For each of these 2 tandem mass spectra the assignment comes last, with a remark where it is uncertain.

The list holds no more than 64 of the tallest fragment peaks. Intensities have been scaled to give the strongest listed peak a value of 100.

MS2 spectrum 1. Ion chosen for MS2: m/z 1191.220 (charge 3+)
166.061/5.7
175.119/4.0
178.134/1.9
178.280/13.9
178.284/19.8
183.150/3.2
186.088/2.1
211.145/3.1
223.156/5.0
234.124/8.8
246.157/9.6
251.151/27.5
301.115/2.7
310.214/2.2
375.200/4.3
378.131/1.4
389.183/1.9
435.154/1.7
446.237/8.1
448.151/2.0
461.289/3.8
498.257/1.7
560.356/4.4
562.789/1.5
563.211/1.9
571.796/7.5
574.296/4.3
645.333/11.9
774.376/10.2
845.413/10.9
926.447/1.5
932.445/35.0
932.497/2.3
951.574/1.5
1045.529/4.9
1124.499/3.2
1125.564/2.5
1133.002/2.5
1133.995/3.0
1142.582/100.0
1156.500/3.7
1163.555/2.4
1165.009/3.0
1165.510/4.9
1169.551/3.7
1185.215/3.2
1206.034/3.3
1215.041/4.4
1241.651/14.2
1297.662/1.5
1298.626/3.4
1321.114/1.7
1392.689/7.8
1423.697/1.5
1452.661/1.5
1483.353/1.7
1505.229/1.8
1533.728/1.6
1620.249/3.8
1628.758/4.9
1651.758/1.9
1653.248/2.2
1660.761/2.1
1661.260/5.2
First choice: LHPLVCTAYNADFDGDQM(ox)AVHVPLSSEAQAEAR
ID confidence: 0.85
PTMs: oxidation on M18 | Chemical formula: C153H235N43O52S2 | Monoisotopic mass: 3570.6508 Da | Share of listed intensity explained: 27%
Assignments:
- y1, 175.119
- a2, 223.156
- y2, 246.157
- b2, 251.151
- int NAD, 301.115
- int PLV, 310.214
- y3, 375.200
- int DFD, 378.131
- int DFDG, 435.154
- y4, 446.237
- int GDQM(ox), 448.151
- b4, 461.289
- b5, 560.356
- y5, 574.296
- y6, 645.333
- y7, 774.376
- p-H2O+++, 1185.215
- b12, 1298.626
- y31++, 1661.260

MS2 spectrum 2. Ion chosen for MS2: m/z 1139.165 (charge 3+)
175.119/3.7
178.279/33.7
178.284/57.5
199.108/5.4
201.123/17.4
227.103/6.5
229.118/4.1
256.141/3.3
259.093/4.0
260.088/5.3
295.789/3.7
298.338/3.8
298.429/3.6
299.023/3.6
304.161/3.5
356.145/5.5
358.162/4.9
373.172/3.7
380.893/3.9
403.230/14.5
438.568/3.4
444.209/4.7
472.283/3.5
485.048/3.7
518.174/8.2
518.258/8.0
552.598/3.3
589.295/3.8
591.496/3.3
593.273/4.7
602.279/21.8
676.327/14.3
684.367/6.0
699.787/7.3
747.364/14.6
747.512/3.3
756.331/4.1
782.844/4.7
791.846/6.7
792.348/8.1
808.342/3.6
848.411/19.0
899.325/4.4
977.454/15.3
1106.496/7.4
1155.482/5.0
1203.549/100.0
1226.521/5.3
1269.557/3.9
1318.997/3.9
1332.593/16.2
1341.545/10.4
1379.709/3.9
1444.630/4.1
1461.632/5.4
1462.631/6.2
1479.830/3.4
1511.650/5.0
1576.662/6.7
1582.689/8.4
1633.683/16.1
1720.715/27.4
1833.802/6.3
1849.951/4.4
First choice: DLEDEED(-h2o)AKQADGLALSGDEEPEETASADVER
ID confidence: 0.40
Could also be: DLED(-h2o)EEDAKQADGLALSGDEEPEETASADVER (0.35); DLEDEE(-h2o)DAKQADGLALSGDEEPEETASADVER (0.05); DLEDE(-h2o)EDAKQADGLALSGDEEPEETASADVER (0.05)
The fragments leave the site open.
Assignments (top candidate):
- y1, 175.119
- int EP-CO, 199.108
- a2, 201.123
- int EP, 227.103
- b2, 229.118
- int EE, 259.093
- int SGD, 260.088
- y2, 304.161
- int EEP, 356.145
- b3, 358.162
- int LSGD, 373.172
- y3, 403.230
- y4, 518.258
- y5, 589.295
- y11-H2O++, 593.273
- y11++, 602.279
- y6, 676.327
- b13++, 699.787
- y7, 747.364
- b14++, 756.331
- b15-H2O++, 782.844
- b15++, 791.846
- b15++ isotope, 792.348
- y15-H2O++, 808.342
- y8, 848.411
- b8, 899.325
- y9, 977.454
- y10, 1106.496
- b10, 1155.482
- y11, 1203.549
- b11, 1226.521
- y12, 1332.593
- b12, 1341.545
- y13, 1461.632
- y13 isotope, 1462.631
- b14, 1511.650
- y14, 1576.662
- b15, 1582.689
- y15, 1633.683
- y16, 1720.715
- y17, 1833.802

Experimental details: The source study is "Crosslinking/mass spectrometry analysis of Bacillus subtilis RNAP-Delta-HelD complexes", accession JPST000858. Enzyme used for proteolysis: trypsin. The measurements were made on Orbitrap Fusion Lumos.